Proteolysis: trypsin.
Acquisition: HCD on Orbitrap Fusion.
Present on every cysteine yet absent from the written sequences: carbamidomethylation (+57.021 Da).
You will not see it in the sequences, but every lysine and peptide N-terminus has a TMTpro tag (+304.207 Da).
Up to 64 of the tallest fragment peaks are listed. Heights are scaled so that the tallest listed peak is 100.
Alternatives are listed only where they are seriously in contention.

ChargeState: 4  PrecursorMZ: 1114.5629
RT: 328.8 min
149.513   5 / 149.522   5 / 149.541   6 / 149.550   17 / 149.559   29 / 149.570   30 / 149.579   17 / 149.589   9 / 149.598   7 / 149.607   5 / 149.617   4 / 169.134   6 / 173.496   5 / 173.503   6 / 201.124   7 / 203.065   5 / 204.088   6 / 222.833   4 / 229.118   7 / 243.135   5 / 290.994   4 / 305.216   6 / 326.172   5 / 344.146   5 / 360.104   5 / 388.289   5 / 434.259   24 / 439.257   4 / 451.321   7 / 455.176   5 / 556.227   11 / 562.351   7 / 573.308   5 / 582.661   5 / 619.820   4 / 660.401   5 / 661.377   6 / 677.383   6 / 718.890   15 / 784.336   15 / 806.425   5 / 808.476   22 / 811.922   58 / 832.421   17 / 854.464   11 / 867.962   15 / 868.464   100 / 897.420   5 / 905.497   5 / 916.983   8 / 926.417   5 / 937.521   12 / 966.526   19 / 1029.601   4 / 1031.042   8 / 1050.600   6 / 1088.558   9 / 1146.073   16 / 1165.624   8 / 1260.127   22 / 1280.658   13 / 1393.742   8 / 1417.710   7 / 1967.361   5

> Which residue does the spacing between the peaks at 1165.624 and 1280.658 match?
Spacing 115.034 -> aspartate (D), residue mass 115.027.

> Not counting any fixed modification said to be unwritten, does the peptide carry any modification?
No modification to report.

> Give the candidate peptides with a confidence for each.
EPWDGKDGELPVEDDIDLSDVELDDLEKDEL
Est. probability: 99%

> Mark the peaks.
201.124 -> internal LS, 203.065 -> internal SD, 229.118 -> internal VE, 243.135 -> y2-H2O, 305.216 -> intact tag, 326.172 -> internal PVE, 344.146 -> internal VED, 360.104 -> internal EDD, 434.259 -> b1, 439.257 -> internal ELPV, 556.227 -> internal PVEDD, 562.351 -> internal EK, 661.377 -> b6++, 677.383 -> internal EKD, 718.890 -> b7++, 806.425 -> internal EKDE, 808.476 -> y4, 811.922 -> b9++, 832.421 -> b4, 868.464 -> b10++, 916.983 -> b11++, 937.521 -> y5, 966.526 -> b12++, 1031.042 -> b13++, 1050.600 -> y6, 1088.558 -> b14++, 1146.073 -> b15++, 1165.624 -> y7, 1260.127 -> b17++, 1280.658 -> y8, 1393.742 -> y9, 1417.710 -> b20++

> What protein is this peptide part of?
Protein disulfide-isomerase A6 (Pdia6, Q922R8), residues 410 to 440.